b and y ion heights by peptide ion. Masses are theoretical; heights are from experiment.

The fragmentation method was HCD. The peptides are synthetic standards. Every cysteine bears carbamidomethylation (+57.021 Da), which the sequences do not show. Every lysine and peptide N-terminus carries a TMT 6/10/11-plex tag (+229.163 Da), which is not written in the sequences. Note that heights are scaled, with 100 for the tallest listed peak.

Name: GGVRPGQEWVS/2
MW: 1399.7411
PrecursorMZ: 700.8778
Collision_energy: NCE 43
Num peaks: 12
205.118 9 y2
287.192 12 b1
344.213 19 b2
377.232 7 b6^2
441.261 15 b7^2
443.282 35 b3
505.783 100 b8^2
598.822 28 b9^2
753.457 10 b6
802.373 8 y7
1010.558 15 b8
1114.564 10 y10

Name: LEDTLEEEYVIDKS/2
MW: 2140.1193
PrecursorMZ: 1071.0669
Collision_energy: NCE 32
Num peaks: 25
343.254 20 b1
463.308 100 y2
472.297 21 b2
578.335 26 y3
587.324 66 b3
688.371 18 b4
691.419 24 y4
790.487 12 y5
801.456 17 b5
930.498 21 b6
953.551 13 y6
1018.546 27 b13^2
1059.541 15 b7
1082.593 10 y7
1188.583 17 b8
1211.636 9 y8
1340.678 7 y9
1351.647 9 b9
1450.715 9 b10
1453.762 4 y10
1554.810 10 y11
1563.799 3 b11
1669.837 2 y12
1678.826 8 b12
1798.880 2 y13

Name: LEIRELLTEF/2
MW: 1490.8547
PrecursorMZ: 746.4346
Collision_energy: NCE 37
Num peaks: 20
166.086 19 y1
295.129 6 y2
343.254 20 b1
396.177 7 y3
435.766 29 b5^2
472.297 61 b2
492.308 25 b6^2
548.850 29 b7^2
585.381 48 b3
599.374 36 b8^2
663.895 100 b9^2
741.482 6 b4
870.525 6 b5
907.488 10 y7
983.609 12 b6
1020.572 76 y8
1096.693 14 b7
1149.615 37 y9
1197.740 7 b8
1326.783 7 b9

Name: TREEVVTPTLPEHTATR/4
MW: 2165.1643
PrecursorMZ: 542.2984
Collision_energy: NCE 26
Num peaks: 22
175.119 3 y1
293.159 29 y5^2
347.204 8 y3
373.206 5 b4^2
406.206 100 y7^2
422.740 3 b5^2
448.251 27 y4
462.749 8 y8^2
472.274 5 b6^2
522.798 30 b7^2
561.799 5 y10^2
573.647 10 b13^3
585.310 29 y5
607.330 3 b14^3
612.323 3 y11^2
621.848 90 b9^2
678.390 68 b10^2
714.353 13 y6
791.438 16 b12^2
811.406 51 y7
1044.589 3 b7
1242.689 2 b9

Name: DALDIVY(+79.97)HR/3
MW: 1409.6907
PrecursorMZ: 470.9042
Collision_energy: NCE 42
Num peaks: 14
156.593 4 y2^2
175.119 42 y1
278.107 3 y3^2
312.178 14 y2
327.642 3 y4^2
345.197 34 b1
416.234 62 b2
529.318 22 b3
555.208 42 y3
644.345 100 b4
654.276 33 y4
757.429 5 b5
767.360 5 y5
882.387 3 y6

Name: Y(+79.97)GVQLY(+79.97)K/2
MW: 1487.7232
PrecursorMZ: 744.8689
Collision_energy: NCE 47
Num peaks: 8
376.276 100 y1
473.200 62 b1
530.221 78 b2
619.305 25 y2
629.290 60 b3
732.389 19 y3
757.348 62 b4
870.432 23 b5

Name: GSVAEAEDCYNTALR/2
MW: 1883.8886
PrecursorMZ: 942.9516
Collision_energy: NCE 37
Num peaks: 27
175.119 57 y1
287.192 22 b1
288.203 6 y2
359.240 9 y3
374.224 50 b2
460.288 12 y4
544.329 40 b4
574.331 8 y5
673.372 60 b5
737.394 8 y6
744.409 32 b6
873.452 25 b7
897.425 100 y7
988.478 61 b8
1012.452 22 y8
1141.494 12 y9
1148.509 25 b9
1212.531 31 y10
1311.572 10 b10
1341.574 17 y11
1412.611 31 y12
1425.615 11 b11
1511.679 9 y13
1526.663 5 b12
1597.700 4 b13
1598.712 10 y14
1710.784 10 b14